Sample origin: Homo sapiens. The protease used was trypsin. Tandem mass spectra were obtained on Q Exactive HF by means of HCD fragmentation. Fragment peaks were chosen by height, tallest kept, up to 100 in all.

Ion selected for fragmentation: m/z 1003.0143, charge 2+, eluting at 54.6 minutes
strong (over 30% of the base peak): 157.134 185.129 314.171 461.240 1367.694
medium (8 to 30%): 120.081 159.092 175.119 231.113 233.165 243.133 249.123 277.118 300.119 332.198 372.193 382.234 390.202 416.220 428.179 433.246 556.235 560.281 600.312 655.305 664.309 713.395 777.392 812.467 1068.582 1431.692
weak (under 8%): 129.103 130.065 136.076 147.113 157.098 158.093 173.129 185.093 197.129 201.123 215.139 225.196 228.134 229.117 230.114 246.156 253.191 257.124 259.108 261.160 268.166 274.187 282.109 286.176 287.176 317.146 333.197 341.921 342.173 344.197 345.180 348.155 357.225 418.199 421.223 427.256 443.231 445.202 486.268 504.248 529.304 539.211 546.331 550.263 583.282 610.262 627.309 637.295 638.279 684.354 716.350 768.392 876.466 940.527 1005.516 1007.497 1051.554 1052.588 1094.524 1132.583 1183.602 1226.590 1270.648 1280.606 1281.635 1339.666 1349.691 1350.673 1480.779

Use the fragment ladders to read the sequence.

From precursor m/z 1003.0143 and charge 2+, the neutral mass comes to 2004.014 Da.

y fragments, read from the C-terminus, starting with one water and one proton (19.018):
y1 175.119: +156.101 = R
y2 274.187: +99.068 = V
y3 421.223: +147.036 = M(+15.99)
y4 550.263: +129.040 = E
y5 664.309: +114.046 = N
y6 777.392: +113.083 = L/I
y7 876.466: +99.074 = V
y9 1132.583: +256.117 = maybe Q + Q
y? 1431.692: +299.109 = an open gap
Remainder from the last y ion to MH+: 573.33 = an open gap

b series, N-terminal residue first, counted from a proton (1.007):
b2 185.129: +184.122 = perhaps A + L/I (order unknown)
b3 314.171: +129.042 = E
b4 461.240: +147.069 = F

Between the cleavages of b 461.240 and y 1431.692, by the precursor mass: 113.10 = L/I

These steps get as far as [184.122]EFL[299.109][256.117]VLNEM(+15.99)VR, leaving the gaps open. Read L as L or I.

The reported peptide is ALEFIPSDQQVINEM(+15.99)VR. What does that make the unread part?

Gap 184.122 -> AL (184.121)
Gap 299.109 -> PSD (299.112)
Gap 256.117 -> QQ (256.117)
Peptide mass: 2003.999 Da (calculated).

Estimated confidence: very high, 99%
Identified fragments: imm F (120.081) | a(2) (157.134) | y(1)-NH3 (158.093) | y(1) (175.119) | b(2) (185.129) | y(2) (274.187) | internal PSD-H2O (282.109) | a(3) (286.176) | internal PSD (300.119) | b(3) (314.171) | y(3)-CH4SO (357.225) | internal LEF-H2O (372.193) | internal LEF (390.202) | y(3) (421.223) | internal PSDQ (428.179) | a(4) (433.246) | b(4)-H2O (443.231) | b(4) (461.240) | y(4)-CH4SO (486.268) | y(4) (550.263) | internal PSDQQ (556.235) | y(5)-CH4SO (600.312) | internal PSDQQV (655.305) | y(5) (664.309) | y(12)-CH4SO++ (684.354) | y(6)-CH4SO (713.395) | y(12)++ (716.350) | y(6) (777.392) | y(7)-CH4SO (812.467) | y(7) (876.466) | y(8)-CH4SO (940.527) | y(9)-CH4SO (1068.582) | y(9) (1132.583) | y(10)-CH4SO (1183.602) | y(11)-CH4SO (1270.648) | y(12)-CH4SO (1367.694) | y(12) (1431.692) | y(13)-CH4SO (1480.779)